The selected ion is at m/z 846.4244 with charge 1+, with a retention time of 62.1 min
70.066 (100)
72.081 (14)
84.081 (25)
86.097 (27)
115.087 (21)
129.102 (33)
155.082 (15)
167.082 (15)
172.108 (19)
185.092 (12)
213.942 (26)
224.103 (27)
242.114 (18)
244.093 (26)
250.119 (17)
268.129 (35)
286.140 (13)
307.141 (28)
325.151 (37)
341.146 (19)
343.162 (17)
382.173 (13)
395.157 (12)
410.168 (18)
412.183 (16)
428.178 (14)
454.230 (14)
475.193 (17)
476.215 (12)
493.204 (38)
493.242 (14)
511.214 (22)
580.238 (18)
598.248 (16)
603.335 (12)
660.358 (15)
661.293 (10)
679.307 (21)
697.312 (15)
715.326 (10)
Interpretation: GEGPSTSVL [99%]
Mods: none; Monoisotopic mass: 845.4131 Da; Precursor error: +4.8 ppm; Explained intensity: 49%; Backbone bonds with an ion: 5 of 8; Protein: Melanoma-associated antigen E1 (MAGEE1, Q9HCI5); Precursor neutral mass: 845.417 Da
Ions assigned:
  70.066 imm(P)
  72.081 imm(V)
  86.097 imm(L/I)
  224.103 int GPS-H2O
  242.114 int GPS
  244.093 b3
  268.129 int PST-H2O
  286.140 int PST
  341.146 b4
  343.162 int GPST
  410.168 b5-H2O
  428.178 b5
  511.214 b6-H2O
  598.248 b7-H2O
  603.335 y6
  660.358 y7
  697.312 b8-H2O
  715.326 b8

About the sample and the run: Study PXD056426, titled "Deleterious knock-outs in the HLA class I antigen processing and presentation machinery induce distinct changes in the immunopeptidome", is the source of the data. Sampled organism(s): Homo sapiens. HLA-I complexes immunoprecipitated with cross-linked W6/32 antibody from 10^8 cells, C18 desalting, iRT spike-in; Easy-nLC 1200 with 450 mm C18 column, 120 min gradient, Q Exactive HF-X, DDA Top20 and DIA. Experimental condition: strain: HAP1; material: cultured cells; extract: HLA class I immunopeptides (W6/32 immunoprecipitation). A protease was not used on the sample before the peptides were measured. Fragmented using HCD.